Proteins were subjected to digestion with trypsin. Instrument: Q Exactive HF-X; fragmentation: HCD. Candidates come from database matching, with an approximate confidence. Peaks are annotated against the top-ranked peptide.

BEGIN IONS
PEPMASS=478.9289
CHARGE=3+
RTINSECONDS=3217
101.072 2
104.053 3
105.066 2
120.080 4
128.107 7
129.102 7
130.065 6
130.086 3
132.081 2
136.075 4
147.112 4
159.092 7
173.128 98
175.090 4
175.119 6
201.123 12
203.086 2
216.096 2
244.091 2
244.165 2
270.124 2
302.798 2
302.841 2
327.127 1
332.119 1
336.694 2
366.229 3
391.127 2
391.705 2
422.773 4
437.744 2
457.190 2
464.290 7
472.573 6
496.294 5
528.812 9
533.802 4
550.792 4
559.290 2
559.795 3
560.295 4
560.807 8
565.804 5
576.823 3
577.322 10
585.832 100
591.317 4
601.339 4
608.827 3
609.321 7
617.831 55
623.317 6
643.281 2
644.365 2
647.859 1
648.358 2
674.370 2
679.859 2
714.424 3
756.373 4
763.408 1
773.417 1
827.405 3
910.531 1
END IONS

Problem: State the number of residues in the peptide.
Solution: Number of residues: 12.

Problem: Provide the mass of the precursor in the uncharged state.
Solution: 1433.765 Da. Working: subtract the proton mass 1.00728 from the m/z, then multiply by 3.

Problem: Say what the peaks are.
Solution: y1 175.119, y6++ 366.229, y7++ 422.773, y8++ 496.294, y9++ 560.807, y10++ 617.831, y11++ 674.370, b2 201.123, y5-NH3 601.339, y6-NH3 714.424, y8-CH4SO++ 464.290, y9-CH4SO++ 528.812, y10-CH4SO++ 585.832, y10-H2O++ 608.827, y10-NH3++ 609.321, a2 173.128, int(NE-CO) 216.096, int(NE) 244.091, int(NEM[Oxidation]) 391.127, imm. M 104.053

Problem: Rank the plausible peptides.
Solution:
  SINEM[Oxidation]LLSRLSR: firm

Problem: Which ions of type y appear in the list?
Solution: y1, y6, y7, y8, y9, y10 and y11.

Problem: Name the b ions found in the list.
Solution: b2.

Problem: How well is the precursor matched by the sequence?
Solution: The m/z should be 478.9293 in theory, so the error is -0.8 ppm.

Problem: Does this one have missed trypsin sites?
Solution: After R9; 1 in total.